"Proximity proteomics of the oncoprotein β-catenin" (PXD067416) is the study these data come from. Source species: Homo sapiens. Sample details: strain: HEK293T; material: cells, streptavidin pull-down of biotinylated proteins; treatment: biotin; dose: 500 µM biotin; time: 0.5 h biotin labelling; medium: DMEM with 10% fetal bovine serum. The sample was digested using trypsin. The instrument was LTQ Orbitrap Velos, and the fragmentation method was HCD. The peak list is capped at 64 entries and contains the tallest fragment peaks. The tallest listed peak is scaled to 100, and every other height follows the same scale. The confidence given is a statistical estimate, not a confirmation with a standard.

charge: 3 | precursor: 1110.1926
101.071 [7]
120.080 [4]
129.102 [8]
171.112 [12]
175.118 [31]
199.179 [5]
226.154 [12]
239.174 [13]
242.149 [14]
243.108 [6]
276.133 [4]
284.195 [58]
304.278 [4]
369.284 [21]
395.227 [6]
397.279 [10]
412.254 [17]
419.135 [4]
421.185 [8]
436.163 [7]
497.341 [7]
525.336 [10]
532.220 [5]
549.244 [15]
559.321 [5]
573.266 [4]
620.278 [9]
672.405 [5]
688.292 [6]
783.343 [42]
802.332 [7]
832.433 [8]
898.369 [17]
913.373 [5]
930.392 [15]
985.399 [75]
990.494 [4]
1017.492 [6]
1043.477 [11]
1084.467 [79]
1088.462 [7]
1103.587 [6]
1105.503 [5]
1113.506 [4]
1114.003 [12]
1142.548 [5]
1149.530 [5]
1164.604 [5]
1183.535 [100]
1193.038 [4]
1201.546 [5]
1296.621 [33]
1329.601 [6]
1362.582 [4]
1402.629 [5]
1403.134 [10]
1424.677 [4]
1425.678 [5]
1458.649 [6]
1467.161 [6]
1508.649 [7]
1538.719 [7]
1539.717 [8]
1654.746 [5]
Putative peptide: IGLIQFC[Carbamidomethyl]LSAPKTDMDNQIVVSDYAQMDR (confidence 90%)
Elemental formula: C143H230N38O47S3 | Calculated mass: 3327.5938 Da | Precursor mass error: -11.3 ppm | Share of listed intensity explained: 79% | Bond coverage: 19 of 28 | Taxon: Homo sapiens | Measured neutral mass: 3327.556 Da | Order taken from the database: I1-G2, L8-A10, P11-D16, M27-D28
Fragment assignments: {"101.071": "immonium Q", "120.080": "immonium F", "171.112": "b2", "175.118": "y1", "226.154": "internal PK", "242.149": "internal IQ", "243.108": "internal NQ", "276.133": "internal QF", "284.195": "b3", "369.284": "a4", "397.279": "b4", "412.254": "internal GLIQ", "421.185": "y3", "436.163": "internal QFC[Carbamidomethyl]", "497.341": "a5", "525.336": "b5", "532.220": "y4-17", "549.244": "y4", "573.266": "internal PKTDM", "620.278": "y5", "672.405": "b6", "688.292": "internal PKTDMD", "783.343": "y6", "832.433": "b7", "898.369": "y7", "985.399": "y8", "1084.467": "y9", "1103.587": "b10", "1113.506": "y19^2", "1183.535": "y10", "1296.621": "y11", "1402.629": "y24^2", "1403.134": "y24^2 isotope", "1424.677": "y12", "1425.678": "y12 isotope", "1538.719": "y13", "1539.717": "y13 isotope"}